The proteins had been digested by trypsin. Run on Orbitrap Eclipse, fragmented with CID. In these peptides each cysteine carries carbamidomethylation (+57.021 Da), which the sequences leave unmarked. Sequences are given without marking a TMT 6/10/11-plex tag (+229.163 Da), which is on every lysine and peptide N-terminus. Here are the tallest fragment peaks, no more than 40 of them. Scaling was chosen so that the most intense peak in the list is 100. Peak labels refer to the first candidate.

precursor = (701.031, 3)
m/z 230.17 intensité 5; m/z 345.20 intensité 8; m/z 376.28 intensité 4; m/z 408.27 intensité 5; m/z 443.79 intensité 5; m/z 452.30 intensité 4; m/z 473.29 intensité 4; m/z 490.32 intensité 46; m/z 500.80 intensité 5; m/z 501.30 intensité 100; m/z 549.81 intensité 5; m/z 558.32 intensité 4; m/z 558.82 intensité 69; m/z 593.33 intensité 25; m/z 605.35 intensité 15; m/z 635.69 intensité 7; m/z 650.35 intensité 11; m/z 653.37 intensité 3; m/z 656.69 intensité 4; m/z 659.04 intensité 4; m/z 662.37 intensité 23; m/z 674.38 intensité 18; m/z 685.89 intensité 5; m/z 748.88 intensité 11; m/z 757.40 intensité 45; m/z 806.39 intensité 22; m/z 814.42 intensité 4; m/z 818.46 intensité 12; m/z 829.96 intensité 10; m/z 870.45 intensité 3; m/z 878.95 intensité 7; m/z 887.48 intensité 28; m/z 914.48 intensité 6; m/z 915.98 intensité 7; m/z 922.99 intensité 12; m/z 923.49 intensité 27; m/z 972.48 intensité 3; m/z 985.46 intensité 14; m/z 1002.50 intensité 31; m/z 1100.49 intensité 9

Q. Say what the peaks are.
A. 376.28 -> y1, 490.32 -> y2, 605.35 -> y3, 818.46 -> y5, 985.46 -> y6, 1100.49 -> y7, 878.95 -> y11^2+, 345.20 -> b1, 408.27 -> b3^2+, 443.79 -> b4^2+, 501.30 -> b5^2+, 558.82 -> b6^2+, 748.88 -> b9^2+, 806.39 -> b10^2+, 473.29 -> y2-NH3, 887.48 -> y6-H3PO4, 1002.50 -> y7-H3PO4, 829.96 -> y11-H3PO4^2+, 549.81 -> b6-H2O^2+, 593.33 -> b7-H3PO4^2+, 650.35 -> b8-H3PO4^2+, 757.40 -> b10-H3PO4^2+, 814.42 -> b11-H3PO4^2+, 230.17 -> intact tag

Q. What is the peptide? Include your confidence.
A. DIKADDS[+79.9663]NVDNK
Reliability: near certain, 99%

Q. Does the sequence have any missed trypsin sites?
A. Yes: after K3 (1 in all).